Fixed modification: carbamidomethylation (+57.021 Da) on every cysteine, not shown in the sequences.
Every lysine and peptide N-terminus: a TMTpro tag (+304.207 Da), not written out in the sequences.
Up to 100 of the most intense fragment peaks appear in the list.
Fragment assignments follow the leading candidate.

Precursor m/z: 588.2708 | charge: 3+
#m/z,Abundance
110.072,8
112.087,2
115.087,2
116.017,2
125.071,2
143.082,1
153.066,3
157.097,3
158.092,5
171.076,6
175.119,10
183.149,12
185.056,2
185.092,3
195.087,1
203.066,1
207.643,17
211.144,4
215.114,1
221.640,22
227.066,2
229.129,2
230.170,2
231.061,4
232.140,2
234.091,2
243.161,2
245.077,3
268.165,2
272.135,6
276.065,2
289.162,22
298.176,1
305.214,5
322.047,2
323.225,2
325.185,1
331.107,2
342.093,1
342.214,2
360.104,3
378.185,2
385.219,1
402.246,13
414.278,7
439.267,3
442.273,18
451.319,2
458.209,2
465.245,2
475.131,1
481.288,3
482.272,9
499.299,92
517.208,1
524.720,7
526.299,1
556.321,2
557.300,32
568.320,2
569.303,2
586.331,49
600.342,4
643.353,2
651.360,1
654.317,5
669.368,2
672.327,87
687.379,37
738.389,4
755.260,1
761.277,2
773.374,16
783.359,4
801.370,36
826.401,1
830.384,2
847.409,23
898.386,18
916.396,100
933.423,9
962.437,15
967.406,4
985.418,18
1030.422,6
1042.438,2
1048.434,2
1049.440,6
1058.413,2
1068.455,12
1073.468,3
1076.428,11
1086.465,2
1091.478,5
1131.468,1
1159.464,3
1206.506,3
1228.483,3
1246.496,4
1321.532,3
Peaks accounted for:
110.072	imm. H
112.087	imm. R-17
157.097	internal-SP-28
158.092	y1-17
175.119	y1
183.149	internal-PI-28
185.092	internal-SP
203.066	internal-DD-28
211.144	internal-PI
215.114	y2-17
221.640	b1^2
227.066	internal-DE-18
231.061	internal-DD
232.140	y2
245.077	internal-DE
268.165	internal-PIG
272.135	y3-17
276.065	internal-DC
289.162	y3
298.176	internal-SPI
305.214	tag ion
325.185	internal-PIGG
342.093	internal-DDE-18
360.104	internal-DDE
385.219	y4-17
402.246	y4
414.278	a1
442.273	b1
475.131	internal-DDED
482.272	y5-17
499.299	y5
557.300	b2
568.320	y6-18
569.303	y6-17
586.331	y6
654.317	b3-18
669.368	y7-18
672.327	b3
687.379	y7
773.374	a4
783.359	b4-18
801.370	b4
830.384	y8-17
847.409	y8
898.386	b5-18
916.396	b5
962.437	y9
1048.434	a6
1058.413	b6-18
1073.468	y10-18
1076.428	b6
1091.478	y10
1159.464	b7-18
1206.506	y11
1246.496	b8-18
1321.532	y12
Candidates, best first:
#1 HDDEDCTSPIGGR 99%
Mods: only the fixed ones | Calculated mass: 1761.7913 Da | Bonds covered: 12 of 12 | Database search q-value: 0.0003 | Protein: Fibrillin-1 (LOC103048648, A0A9F2WEZ4) | Position in protein: 392-404 | Organism: Python bivittatus

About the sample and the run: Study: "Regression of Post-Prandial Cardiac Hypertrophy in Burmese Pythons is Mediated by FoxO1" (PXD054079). The sample is from Python bivittatus. Conditions of this sample: material: heart ventricle tissue; mixed: pooled feeding timepoints (TMT multiplex). Protease used: trypsin. Tandem mass spectra were obtained on Q Exactive HF-X. Fragment m/z values are singly charged equivalents where a charge could be assigned, and as recorded otherwise.